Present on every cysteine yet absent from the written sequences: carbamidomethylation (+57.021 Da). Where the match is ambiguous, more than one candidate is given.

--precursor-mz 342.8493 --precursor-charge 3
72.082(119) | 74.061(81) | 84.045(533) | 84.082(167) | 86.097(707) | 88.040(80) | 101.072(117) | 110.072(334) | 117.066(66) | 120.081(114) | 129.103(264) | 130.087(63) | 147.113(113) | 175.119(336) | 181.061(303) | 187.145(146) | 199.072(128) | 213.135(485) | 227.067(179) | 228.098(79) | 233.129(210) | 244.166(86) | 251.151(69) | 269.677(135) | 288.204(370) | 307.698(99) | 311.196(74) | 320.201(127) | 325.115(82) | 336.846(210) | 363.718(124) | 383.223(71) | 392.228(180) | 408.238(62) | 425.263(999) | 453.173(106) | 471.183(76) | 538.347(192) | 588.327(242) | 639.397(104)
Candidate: QDGSTIHIR
Estimated probability: 99%
Elemental formula: C42H71N15O15
Monoisotopic mass: 1025.5254 Da
Precursor mass error: +0.6 ppm
Bond coverage: 7 of 8
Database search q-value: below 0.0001
Taxon: Mus musculus
Order not shown by the fragments: Q1-D2
Matched peaks: y1 at 175.119; y2 at 288.204; y3 at 425.263; y3^2 at 213.135; y4 at 538.347; y4^2 at 269.677; y5 at 639.397; y5^2 at 320.201; y6^2 at 363.718; y7^2 at 392.228; y3-NH3 at 408.238; y5-H2O^2 at 311.196; y7-H2O^2 at 383.223; b2-NH3 at 227.067; b5-H2O at 471.183; a1 at 101.072; p-H2O^3 at 336.846; internal IH at 251.151; Imm-T at 74.061; Imm-Q-NH3 at 84.045; Imm-L/I at 86.097; Imm-D at 88.040; Imm-H at 110.072

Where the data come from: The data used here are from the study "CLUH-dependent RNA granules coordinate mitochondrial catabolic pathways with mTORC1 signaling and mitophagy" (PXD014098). Taxonomy: Mus musculus. Recorded for this sample: material: primary hepatocytes; genotype: liver-specific Cluh knockout. Enzymatic digestion was performed using trypsin. Instrument used: Q Exactive. Fragmentation used: HCD.